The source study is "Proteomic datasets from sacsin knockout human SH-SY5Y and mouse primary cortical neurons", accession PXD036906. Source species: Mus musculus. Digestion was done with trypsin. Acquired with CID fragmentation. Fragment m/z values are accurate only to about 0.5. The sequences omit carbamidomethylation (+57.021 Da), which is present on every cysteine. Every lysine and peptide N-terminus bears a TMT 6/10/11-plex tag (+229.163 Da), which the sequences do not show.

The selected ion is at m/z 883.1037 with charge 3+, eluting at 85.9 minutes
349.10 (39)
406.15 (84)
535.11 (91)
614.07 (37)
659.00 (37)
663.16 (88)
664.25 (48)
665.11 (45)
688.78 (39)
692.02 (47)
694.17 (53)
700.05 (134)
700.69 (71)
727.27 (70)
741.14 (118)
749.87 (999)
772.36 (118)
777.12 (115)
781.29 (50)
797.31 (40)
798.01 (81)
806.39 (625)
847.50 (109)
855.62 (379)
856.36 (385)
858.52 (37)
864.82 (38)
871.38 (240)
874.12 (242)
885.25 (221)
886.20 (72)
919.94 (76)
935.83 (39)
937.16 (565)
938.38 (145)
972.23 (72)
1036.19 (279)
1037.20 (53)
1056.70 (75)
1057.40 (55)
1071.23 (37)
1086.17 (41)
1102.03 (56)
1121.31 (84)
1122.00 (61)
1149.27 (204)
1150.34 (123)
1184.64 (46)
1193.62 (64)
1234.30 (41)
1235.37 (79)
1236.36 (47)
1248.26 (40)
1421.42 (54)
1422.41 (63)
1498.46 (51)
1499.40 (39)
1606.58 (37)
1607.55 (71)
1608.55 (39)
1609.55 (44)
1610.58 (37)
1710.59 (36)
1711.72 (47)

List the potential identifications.
GEQDLISNGQQVLVCNQEGSSR (99%)

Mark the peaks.
y3 349.10 | y4 406.15 | y5 535.11 | b4 659.00 | y6 663.16 | y6 13C 664.25 | y12^2 688.78 | b11^2 700.05 | b12-H2O^2 or b12-NH3^2 741.14 | b12^2 749.87 | b5 or y14-H2O^2 772.36 | y7 777.12 | y14^2 781.29 | b13-H2O^2 797.31 | b13^2 806.39 | b14^2 856.36 | b6 885.25 | b6 13C 886.20 | b15^2 935.83 | y8 937.16 | b7 972.23 | y9 1036.19 | y9 13C 1037.20 | b8 1086.17 | b18^2 1121.31 | y10 1149.27 | y10 13C 1150.34 | b20^2 1193.62 | y11 1248.26 | b12 1498.46 | b12 13C 1499.40 | b14 1710.59 | b14 13C 1711.72